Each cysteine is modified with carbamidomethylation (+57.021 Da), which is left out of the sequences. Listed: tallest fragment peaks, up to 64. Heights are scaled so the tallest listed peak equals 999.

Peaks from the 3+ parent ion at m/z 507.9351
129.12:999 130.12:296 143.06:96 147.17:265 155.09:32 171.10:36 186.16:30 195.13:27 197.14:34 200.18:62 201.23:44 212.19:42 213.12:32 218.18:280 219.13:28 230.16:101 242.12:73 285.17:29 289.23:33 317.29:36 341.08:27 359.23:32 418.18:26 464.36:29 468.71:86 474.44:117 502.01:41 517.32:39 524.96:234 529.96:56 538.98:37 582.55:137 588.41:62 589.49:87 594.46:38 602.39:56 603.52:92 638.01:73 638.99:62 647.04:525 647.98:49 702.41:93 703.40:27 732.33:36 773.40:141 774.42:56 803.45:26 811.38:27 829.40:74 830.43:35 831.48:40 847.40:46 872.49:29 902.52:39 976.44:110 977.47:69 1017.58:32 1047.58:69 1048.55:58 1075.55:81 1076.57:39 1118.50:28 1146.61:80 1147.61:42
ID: TKEDLGREEFVAK
P(correct): 0.99
Other possibilities: none
Theoretical neutral mass: 1520.7835 Da; Bonds covered: 7 of 12; Protein match: Valine--tRNA ligase (valS, I7G5N8); Location: 111-123; Species: Mycolicibacterium smegmatis; Observed mass: 1520.783 Da; Order not fixed by the main ion series: T1-K2, L5-E9
Explained peaks:
129.12 999 y1-H2O
130.12 296 n/a
143.06 96 n/a
147.17 265 y1
155.09 32 n/a
171.10 36 n/a
186.16 30 n/a
195.13 27 n/a
197.14 34 n/a
200.18 62 y2-H2O
201.23 44 n/a
212.19 42 b2-H2O
213.12 32 n/a
218.18 280 y2
219.13 28 n/a
230.16 101 b2
242.12 73 n/a
285.17 29 n/a
289.23 33 n/a
317.29 36 y3
341.08 27 n/a
359.23 32 b3
418.18 26 n/a
464.36 29 y4
468.71 86 n/a
474.44 117 b4 or y12+++
502.01 41 n/a
517.32 39 n/a
524.96 234 y9++
529.96 56 b9++
538.98 37 n/a
582.55 137 y10++
588.41 62 n/a
589.49 87 n/a
594.46 38 n/a
602.39 56 n/a
603.52 92 b10++
638.01 73 n/a
638.99 62 n/a
647.04 525 y11++
647.98 49 n/a
702.41 93 n/a
703.40 27 n/a
732.33 36 n/a
773.40 141 n/a
774.42 56 n/a
803.45 26 n/a
811.38 27 n/a
829.40 74 n/a
830.43 35 n/a
831.48 40 n/a
847.40 46 n/a
872.49 29 n/a
902.52 39 n/a
976.44 110 n/a
977.47 69 n/a
1017.58 32 n/a
1047.58 69 n/a
1048.55 58 n/a
1075.55 81 n/a
1076.57 39 n/a
1118.50 28 n/a
1146.61 80 n/a
1147.61 42 n/a

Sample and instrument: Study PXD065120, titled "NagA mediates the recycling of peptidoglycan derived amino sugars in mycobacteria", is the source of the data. Sample source (organism): Mycolicibacterium smegmatis. Sample conditions: material: whole cells; medium: Middlebrook 7H9; time: mid-exponential phase (OD600 0.8); genotype: nagA deletion mutant. Digestion of the proteins employed trypsin. For these measurements the instrument was Orbitrap Fusion. Expect fragment mass errors of up to 0.5 m/z.